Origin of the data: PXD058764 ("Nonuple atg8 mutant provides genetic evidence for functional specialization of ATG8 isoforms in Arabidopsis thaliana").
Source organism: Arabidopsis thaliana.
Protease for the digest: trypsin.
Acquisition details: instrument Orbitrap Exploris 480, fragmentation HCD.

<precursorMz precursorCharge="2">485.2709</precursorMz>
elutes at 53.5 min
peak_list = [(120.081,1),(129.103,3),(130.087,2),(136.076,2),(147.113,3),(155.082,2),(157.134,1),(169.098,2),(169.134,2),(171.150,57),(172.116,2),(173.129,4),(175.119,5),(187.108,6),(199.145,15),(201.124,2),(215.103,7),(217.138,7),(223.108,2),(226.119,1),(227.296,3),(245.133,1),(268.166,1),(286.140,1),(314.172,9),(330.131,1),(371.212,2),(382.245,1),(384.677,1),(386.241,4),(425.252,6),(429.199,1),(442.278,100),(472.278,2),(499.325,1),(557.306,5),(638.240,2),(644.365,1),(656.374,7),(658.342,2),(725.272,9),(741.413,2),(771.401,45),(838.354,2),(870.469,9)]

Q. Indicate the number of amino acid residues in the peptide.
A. Number of residues: 9.

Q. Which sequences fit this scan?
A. VVDVDPGLR 99%

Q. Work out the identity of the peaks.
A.
m/z 175.119: y1
m/z 442.278: y4
m/z 557.306: y5
m/z 656.374: y6
m/z 771.401: y7
m/z 870.469: y8
m/z 199.145: b2
m/z 314.172: b3
m/z 425.252: y4-NH3
m/z 171.150: a2
m/z 155.082: internal PG
m/z 187.108: internal VD-CO
m/z 215.103: internal VD
m/z 268.166: internal PGL
m/z 330.131: internal DVD
m/z 429.199: internal VDVD